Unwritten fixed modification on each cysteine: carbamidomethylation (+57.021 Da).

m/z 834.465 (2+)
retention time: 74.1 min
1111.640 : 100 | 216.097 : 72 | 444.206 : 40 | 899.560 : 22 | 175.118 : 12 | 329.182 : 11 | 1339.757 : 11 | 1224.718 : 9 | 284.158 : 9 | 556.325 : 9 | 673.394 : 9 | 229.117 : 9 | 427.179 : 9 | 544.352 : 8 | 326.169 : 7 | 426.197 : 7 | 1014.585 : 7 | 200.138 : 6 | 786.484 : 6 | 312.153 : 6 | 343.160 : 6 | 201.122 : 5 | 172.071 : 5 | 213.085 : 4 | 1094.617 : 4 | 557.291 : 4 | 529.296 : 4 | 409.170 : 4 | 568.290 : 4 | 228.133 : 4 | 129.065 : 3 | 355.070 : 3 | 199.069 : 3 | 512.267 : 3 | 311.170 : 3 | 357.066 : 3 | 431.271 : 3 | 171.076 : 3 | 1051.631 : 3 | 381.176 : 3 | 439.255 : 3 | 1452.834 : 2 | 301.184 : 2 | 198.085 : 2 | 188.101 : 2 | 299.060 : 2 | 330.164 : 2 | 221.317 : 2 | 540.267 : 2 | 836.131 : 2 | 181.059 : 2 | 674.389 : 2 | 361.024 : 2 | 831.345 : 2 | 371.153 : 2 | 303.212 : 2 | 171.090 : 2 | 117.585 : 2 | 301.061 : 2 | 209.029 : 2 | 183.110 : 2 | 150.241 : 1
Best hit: TNIDIPDLIEIQKR
Estimated confidence: confident, 99%
Other candidates: none found
Chemical formula: C73H126N20O24; Source protein: DNA-directed RNA polymerase subunit beta (rpoB, A0A0K2GAJ6); Residues: 20-33; Protein's organism: Nitrospira moscoviensis; Measured neutral mass: 1666.915 Da; Order taken from the database: T1-N2
Fragment annotation:
y1	175.118
a2	188.101
b2-18	198.085
b2-17	199.069
internal NI-28	200.138
internal ID-28	201.122
internal PD	213.085
b2	216.097
internal NI	228.133
internal ID	229.117
a3	301.184
y2	303.212
b3-18	311.170
b3-17	312.153
internal DIP	326.169
b3	329.182
internal NID	343.160
b4-18	426.197
b4-17	427.179
y3	431.271
internal IDIP	439.255
b4	444.206
a5	529.296
b5-17	540.267
y4	544.352
y9^2	556.325
b5	557.291
y5	673.394
y6	786.484
y7	899.560
y8	1014.585
y9-17	1094.617
y9	1111.640
y10	1224.718
y11	1339.757
y12	1452.834

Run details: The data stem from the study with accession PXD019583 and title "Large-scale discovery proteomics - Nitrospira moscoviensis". Species: Nitrospira moscoviensis. Sample details: run type: fraction series; strain: M-1; genome: NZ_CP011801.1; material: cells; medium: NOB mineral salts medium with nitrite; setting: membrane bioreactor, steady state; extract: soluble protein fraction, high pH reversed-phase fractionated; fraction: high pH fraction 5. The digestion used trypsin. Acquisition instrument: Q Exactive.